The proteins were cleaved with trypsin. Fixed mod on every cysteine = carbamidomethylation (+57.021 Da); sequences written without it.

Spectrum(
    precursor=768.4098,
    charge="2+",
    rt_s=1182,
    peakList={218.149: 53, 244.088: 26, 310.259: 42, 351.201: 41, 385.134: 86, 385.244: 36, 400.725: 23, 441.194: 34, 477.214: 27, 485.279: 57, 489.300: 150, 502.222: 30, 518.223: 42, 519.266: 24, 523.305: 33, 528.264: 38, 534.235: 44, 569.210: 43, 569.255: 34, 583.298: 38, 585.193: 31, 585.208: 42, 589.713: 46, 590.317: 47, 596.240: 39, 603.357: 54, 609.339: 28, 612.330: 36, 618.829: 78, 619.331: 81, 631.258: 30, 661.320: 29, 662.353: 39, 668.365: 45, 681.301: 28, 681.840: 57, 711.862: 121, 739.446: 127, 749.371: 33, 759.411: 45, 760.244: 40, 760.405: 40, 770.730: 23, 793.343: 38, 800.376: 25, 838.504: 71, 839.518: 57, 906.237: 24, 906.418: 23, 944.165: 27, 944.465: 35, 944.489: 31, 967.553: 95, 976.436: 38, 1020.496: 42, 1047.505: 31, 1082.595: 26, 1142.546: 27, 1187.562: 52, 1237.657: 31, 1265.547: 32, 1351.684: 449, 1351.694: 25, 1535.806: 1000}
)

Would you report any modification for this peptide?
No, none to report.

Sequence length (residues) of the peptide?
Length: 15 residues.

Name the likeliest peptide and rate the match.
IADGPDEVHLGTIAK (confident)

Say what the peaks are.
1535.81	precursor
1351.68	y13
489.30	y5
739.45	y7
711.86	y14++
967.55	y9
385.13	int. DGPD
619.33	y12++ isotope
618.83	y12++
838.50	y8
218.15	y2
1187.56	b12-H2O
590.32	y11++
385.24	int. LGTI
441.19	int. PDEV
569.26	b6
1047.51	b10